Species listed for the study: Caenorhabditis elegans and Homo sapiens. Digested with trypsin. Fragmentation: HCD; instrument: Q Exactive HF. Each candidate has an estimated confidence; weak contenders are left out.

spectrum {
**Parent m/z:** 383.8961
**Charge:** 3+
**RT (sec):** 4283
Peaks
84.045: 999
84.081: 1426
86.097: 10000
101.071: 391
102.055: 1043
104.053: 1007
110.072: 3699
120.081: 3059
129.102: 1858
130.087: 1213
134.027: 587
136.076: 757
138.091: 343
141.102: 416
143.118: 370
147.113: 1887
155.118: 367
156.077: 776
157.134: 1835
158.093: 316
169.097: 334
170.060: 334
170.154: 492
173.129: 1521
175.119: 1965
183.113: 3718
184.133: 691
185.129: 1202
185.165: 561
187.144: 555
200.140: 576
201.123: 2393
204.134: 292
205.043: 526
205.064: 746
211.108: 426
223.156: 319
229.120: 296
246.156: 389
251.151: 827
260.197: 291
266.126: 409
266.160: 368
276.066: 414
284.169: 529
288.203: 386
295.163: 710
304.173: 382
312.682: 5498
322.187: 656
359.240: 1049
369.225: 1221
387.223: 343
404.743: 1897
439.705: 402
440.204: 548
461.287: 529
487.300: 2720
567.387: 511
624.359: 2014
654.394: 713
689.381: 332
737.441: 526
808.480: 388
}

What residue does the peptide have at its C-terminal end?
Residue: arginine (R).

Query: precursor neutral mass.
In daltons, 1148.666, from (m/z − 1.00728) × 3.

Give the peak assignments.
y1 = 175.12; y2 = 246.16; y3 = 359.24; y4 = 487.30; y5 = 624.36; y5++ = 312.68; y6 = 737.44; y6++ = 369.23; y7 = 808.48; y7++ = 404.74; y8++ = 461.29; b2 = 229.12; y1-NH3 = 158.09; y5-NH3++ = 304.17; b2-H2O = 211.11; b7-H2O++ = 387.22; a1 = 102.06; a2 = 201.12; IA-CO internal = 157.13; IA internal = 185.13; LH-CO internal = 223.16; LH internal = 251.15; HQ internal = 266.13; ALH internal = 322.19; E-H2O immonium = 84.05; L/I immonium = 86.10; Q immonium = 101.07; H immonium = 110.07

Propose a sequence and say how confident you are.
{"EVIALHQLAR": 0.99}

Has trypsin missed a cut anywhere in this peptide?
It has none.

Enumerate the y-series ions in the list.
y1, y2, y3, y4, y5, y6, y7 and y8.